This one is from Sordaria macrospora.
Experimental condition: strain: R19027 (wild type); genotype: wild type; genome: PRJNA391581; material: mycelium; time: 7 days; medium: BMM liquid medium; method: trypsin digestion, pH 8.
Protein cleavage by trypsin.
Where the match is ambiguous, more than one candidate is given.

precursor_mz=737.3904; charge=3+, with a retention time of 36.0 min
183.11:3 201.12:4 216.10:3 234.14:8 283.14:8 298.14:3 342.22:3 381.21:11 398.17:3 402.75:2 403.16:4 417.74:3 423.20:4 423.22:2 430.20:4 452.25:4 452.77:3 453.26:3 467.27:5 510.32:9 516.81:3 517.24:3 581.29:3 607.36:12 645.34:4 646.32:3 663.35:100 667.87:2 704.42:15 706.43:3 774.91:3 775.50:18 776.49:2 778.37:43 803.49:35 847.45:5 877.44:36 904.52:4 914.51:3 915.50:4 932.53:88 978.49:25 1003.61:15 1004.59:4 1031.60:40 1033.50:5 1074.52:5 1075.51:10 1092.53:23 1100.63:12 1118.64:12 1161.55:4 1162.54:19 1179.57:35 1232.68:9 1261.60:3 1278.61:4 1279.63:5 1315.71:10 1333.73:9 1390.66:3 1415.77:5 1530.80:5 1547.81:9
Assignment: KGRPAPPVEVSNTVDPNAFSK
Reliability: almost certain, 99%
Close rivals: none close
Mods: none
Theoretical neutral mass: 2209.1491 Da
Precursor mass error: +0.1 ppm
Explained intensity: 85%
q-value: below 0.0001
Protein match: Actin cytoskeleton-regulatory complex protein SLA1 (SMACR_00471, A0A8S9A407)
Protein positions: 751-771
Organism: Sordaria macrospora
Measured neutral mass: 2209.149 Da
Labelled peaks: y6 (663.35), b9 (932.53), y7 (778.37), b10 (1031.60), y8 (877.44), y11 (1179.57), b8 (803.49), y9 (978.49), y10 (1092.53), y11-NH3 (1162.54), b7 (704.42), b6 (607.36), b11 (1118.64), b11-H2O (1100.63), y3 (381.21), b13-H2O (1315.71), y10-NH3 (1075.51), b15 (1547.81), b12 (1232.68), b5 (510.32), b13 (1333.73), y2 (234.14), int. PNA (283.14), b14-NH3 (1415.77), b15-NH3 (1530.80), y10-H2O (1074.52), y4 (452.25), y11-H2O (1161.55), int. TV (201.12), b9-NH3 (915.50), y6-H2O (645.34), b3 (342.22), y6-NH3 (646.32), y13-NH3 (1390.66), int. DPNA (398.17), y12-NH3 (1261.60), int. NT (216.10), y11-H2O 2+ (581.29), int. TV-H2O (183.11), b9-H2O (914.51), int. PPVE (423.22)